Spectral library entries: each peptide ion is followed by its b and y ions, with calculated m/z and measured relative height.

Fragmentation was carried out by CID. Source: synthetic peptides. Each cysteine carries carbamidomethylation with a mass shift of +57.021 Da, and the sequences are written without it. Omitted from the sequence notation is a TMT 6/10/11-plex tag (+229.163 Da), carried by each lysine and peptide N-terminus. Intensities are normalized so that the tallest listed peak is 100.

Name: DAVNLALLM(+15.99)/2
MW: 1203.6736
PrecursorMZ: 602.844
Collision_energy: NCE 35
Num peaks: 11
279.137 48 y2
392.221 27 y3
463.258 12 y4
515.303 4 b3
576.343 4 y5
629.346 6 b4
690.385 4 y6
742.430 12 b5
813.467 58 b6
926.551 100 b7
1039.635 75 b8

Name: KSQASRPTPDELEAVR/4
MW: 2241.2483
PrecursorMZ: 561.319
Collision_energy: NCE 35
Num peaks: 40
175.119 7 y1
274.187 1 y2
294.179 3 y5^2
337.734 2 b2^2
345.224 14 y3
358.701 1 y6^2
372.901 10 b6^3
401.763 9 b3^2
405.252 1 b7^3
437.282 5 b4^2
438.935 4 b8^3
457.241 2 y12^3
464.740 5 y8^2
471.286 1 b9^3
474.267 7 y4
480.798 9 b5^2
509.628 100 b10^3
515.264 1 y9^2
552.642 27 b11^3
587.351 12 y5
590.337 21 b12^3
633.351 70 b13^3
641.841 7 y11^2
657.030 18 b14^3
657.898 46 b8^2
685.357 11 y12^2
690.053 5 b15^3
706.425 2 b9^2
716.394 33 y6
720.876 5 y13^2
763.938 6 b10^2
784.905 3 y14^2
828.421 18 y15^2
831.421 4 y7
873.556 1 b4
885.002 2 b12^2
928.473 12 y8
949.523 12 b13^2
985.041 13 b14^2
1126.574 4 y10

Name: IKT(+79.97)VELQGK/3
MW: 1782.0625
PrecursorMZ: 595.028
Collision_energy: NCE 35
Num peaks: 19
337.724 1 y4^2
343.254 5 b1
350.760 9 b2^2
376.276 11 y1
433.297 35 y2
441.267 99 b3^2
451.779 2 y6^2
490.801 7 b4^2
542.286 5 y7^2
555.322 100 b5^2
561.356 39 y3
611.864 37 b6^2
674.440 55 y4
675.894 47 b7^2
700.512 2 b2
704.404 4 b8^2
720.915 8 y8^2
803.482 49 y5
902.551 45 y6

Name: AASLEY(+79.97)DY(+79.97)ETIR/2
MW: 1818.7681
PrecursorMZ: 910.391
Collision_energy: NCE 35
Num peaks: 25
288.203 5 y2
301.207 31 b1
372.244 47 b2
389.251 14 y3
459.276 26 b3
518.293 9 y4
560.193 8 y7^2
572.361 81 b4
681.257 16 y9^2
701.403 54 b5
724.773 5 y10^2
760.291 11 y11^2
761.323 100 y5
876.350 23 y6
944.433 25 b6
1059.460 80 b7
1119.380 36 y7
1248.422 25 y8
1302.489 8 b8
1361.506 25 y9
1431.532 34 b9
1448.538 43 y10
1519.575 26 y11
1532.580 4 b10
1645.664 19 b11

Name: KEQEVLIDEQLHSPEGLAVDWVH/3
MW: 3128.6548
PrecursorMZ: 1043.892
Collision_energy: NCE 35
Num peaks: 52
422.768 1 b3^2
441.224 8 y3
487.290 8 b4^2
536.824 12 b5^2
556.251 8 y4
587.428 3 b1
593.366 11 b6^2
649.908 14 b7^2
655.320 5 y5
673.828 2 y12^2
707.421 40 b8^2
716.471 4 b2
726.357 6 y6
730.370 1 y13^2
771.943 12 b9^2
794.399 1 y14^2
835.972 39 b10^2
839.441 2 y7
844.529 3 b3
858.921 16 y15^2
892.514 34 b11^2
896.462 10 y8
916.434 4 y16^2
961.043 31 b12^2
972.976 2 y17^2
973.572 9 b4
1004.559 72 b13^2
1025.505 2 y9
1072.640 6 b5
1079.052 1 y19^2
1117.607 25 b15^2
1122.558 42 y10
1146.118 10 b16^2
1185.724 8 b6
1202.660 29 b17^2
1207.603 1 y21^2
1209.590 28 y11
1238.178 31 b18^2
1287.713 32 b19^2
1298.808 10 b7
1345.226 100 b20^2
1346.649 71 y12
1413.835 27 b8
1438.266 34 b21^2
1459.733 3 y13
1487.800 94 b22^2
1542.878 5 b9
1670.937 5 b10
1716.834 2 y15
1784.021 11 b11
1831.861 1 y16
1921.079 3 b12

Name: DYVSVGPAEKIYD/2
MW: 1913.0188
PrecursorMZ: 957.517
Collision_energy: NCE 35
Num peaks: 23
345.197 30 b1
508.260 35 b2
561.306 2 y8^2
607.329 45 b3
610.840 2 y9^2
694.361 50 b4
752.924 86 b10^2
767.450 26 y4
785.422 2 y12^2
793.429 42 b5
809.466 82 b11^2
850.451 33 b6
890.998 87 b12^2
896.493 13 y5
967.530 2 y6
1018.541 5 b8
1064.583 35 y7
1121.604 100 y8
1147.583 15 b9
1220.672 19 y9
1307.704 44 y10
1406.773 11 y11
1569.836 13 y12

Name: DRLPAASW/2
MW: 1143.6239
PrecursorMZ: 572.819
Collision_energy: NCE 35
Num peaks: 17
205.097 19 y1
292.129 33 y2
345.197 38 b1
356.221 5 b4^2
391.740 21 b5^2
400.724 1 y7^2
427.258 24 b6^2
434.203 1 y4
470.774 100 b7^2
501.298 27 b2
531.256 23 y5
614.382 17 b3
644.340 9 y6
782.472 12 b5
800.441 25 y7
853.509 19 b6
940.541 15 b7

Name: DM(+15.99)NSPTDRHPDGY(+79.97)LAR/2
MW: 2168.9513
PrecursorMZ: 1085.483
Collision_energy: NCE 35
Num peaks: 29
345.197 9 b1
602.270 2 y4
606.275 3 b3
659.291 68 y5
693.307 4 b4
698.827 1 b10^2
739.333 1 y12^2
756.341 5 b11^2
774.318 3 y6
871.371 15 y7
891.408 4 b6
906.367 2 b13^2
913.388 48 y15^2
962.909 2 b14^2
998.427 8 b15^2
1006.435 100 b7
1008.430 13 y8
1162.536 6 b8
1164.531 54 y9
1279.558 2 y10
1299.595 11 b9
1380.606 3 y11
1396.648 1 b10
1477.658 6 y12
1511.675 53 b11
1564.690 3 y13
1825.769 10 y15
1924.810 1 b14
1995.847 2 b15

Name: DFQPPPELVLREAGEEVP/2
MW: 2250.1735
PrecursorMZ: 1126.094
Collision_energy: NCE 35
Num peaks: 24
345.197 5 b1
492.266 6 b2
620.324 29 b3
717.377 3 b4
761.435 2 b11^2
825.956 4 b12^2
861.475 4 b13^2
886.427 1 y8
889.986 3 b14^2
954.507 17 b15^2
999.511 1 y9
1019.028 89 b16^2
1040.525 3 b7
1068.562 100 b17^2
1098.579 1 y10
1153.609 1 b8
1211.663 3 y11
1252.677 2 b9
1365.762 1 b10
1437.758 3 y13
1534.811 8 y14
1631.864 35 y15
1906.991 4 y17
1908.006 3 b15

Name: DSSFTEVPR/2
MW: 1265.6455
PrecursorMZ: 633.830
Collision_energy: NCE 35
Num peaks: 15
272.172 11 y2
345.197 18 b1
371.240 57 y3
432.229 5 b2
500.283 3 y4
519.261 7 b3
601.330 25 y5
666.330 9 b4
748.399 7 y6
767.377 12 b5
835.431 9 y7
896.420 100 b6
922.463 36 y8
995.488 50 b7
1092.541 4 b8

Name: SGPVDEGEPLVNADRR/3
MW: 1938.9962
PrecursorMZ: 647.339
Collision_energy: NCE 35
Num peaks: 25
316.167 2 y5^2
317.202 4 b1
331.220 21 y2
365.701 2 y6^2
374.224 4 b2
422.243 2 y7^2
471.276 54 b3
535.291 1 y9^2
563.802 39 y10^2
570.345 15 b4
628.323 100 y11^2
631.327 4 y5
685.372 76 b5
730.395 2 y6
783.897 5 y14^2
812.408 9 y15^2
814.414 22 b6
843.480 1 y7
871.436 10 b7
883.450 20 b15^2
940.532 3 y8
1000.478 47 b8
1210.615 3 b10
1309.684 2 b11
1609.791 17 b14